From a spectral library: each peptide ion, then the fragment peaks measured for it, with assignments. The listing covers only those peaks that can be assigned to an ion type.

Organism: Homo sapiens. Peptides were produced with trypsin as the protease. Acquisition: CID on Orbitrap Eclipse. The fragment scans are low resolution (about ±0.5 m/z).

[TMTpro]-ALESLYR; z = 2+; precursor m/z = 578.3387
451.35;809 = y3
538.31;873 = y4
569.25;510 = parent-H2O^2
618.37;999 = b3
705.34;613 = b4
762.36;596 = y6-H2O
780.46;281 = y6
800.51;239 = b5-H2O
818.50;406 = b5
963.56;261 = b6-H2O
981.59;277 = b6
Chance of being right: 90%
Other possibilities: [TMTpro]-AIESLYR, probability 5%

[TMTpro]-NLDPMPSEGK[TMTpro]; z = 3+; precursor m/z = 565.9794
372.73;100 = b4^2
402.28;159 = y5-H2O^2
411.30;999 = y5^2
451.30;121 = y1
452.26;18 = y1 iso1
486.81;39 = b6^2
508.33;247 = y2
509.35;31 = y2 iso1
521.36;22 = b7-H2O^2
525.19;107 = y7^2
530.31;33 = b7^2
585.89;146 = b8-H2O^2
594.86;45 = b8^2
637.33;30 = y3
647.39;104 = b3
648.38;20 = b3 iso1
724.37;18 = y4
744.38;16 = b4
821.44;70 = y5
822.44;17 = y5 iso1
875.40;603 = b5
876.38;162 = b5 iso1
Chance of being right: 99%

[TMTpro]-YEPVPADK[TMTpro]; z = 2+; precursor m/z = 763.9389
440.27;67 = a1
451.33;500 = y1
452.25;60 = y1 iso1
468.29;274 = b1
566.32;105 = y2
569.30;56 = a2
597.28;890 = b2
598.39;126 = b2 iso1
694.40;72 = b3
734.45;999 = y4
735.44;168 = y4 iso1
754.89;103 = parent-H2O^2
793.44;660 = b4
794.43;136 = b4 iso1
930.49;731 = y6
931.51;201 = y6 iso1
961.54;70 = b6
1041.54;172 = y7-H2O
1059.51;135 = y7
1076.52;501 = b7
1077.54;129 = b7 iso1
Chance of being right: 99%

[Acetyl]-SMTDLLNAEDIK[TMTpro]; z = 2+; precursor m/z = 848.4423
451.29;999 = y1
452.28;248 = y1 iso1
564.40;170 = y2
565.37;59 = y2 iso1
590.26;166 = b5
679.42;217 = y3
680.46;87 = y3 iso1
703.28;266 = b6
704.29;146 = b6 iso1
784.09;79 = y11^2
808.44;220 = y4
809.41;87 = y4 iso1
817.36;45 = b7
879.50;130 = y5
880.48;63 = y5 iso1
888.38;275 = b8
889.39;195 = b8 iso1
989.53;51 = a9
993.55;251 = y6
994.53;158 = y6 iso1
1017.35;141 = b9
1018.40;104 = b9 iso1
1106.56;68 = y7
1107.60;59 = y7 iso1
1132.44;118 = b10
1228.49;64 = b11-NH3
1245.51;543 = b11
Chance of being right: 99%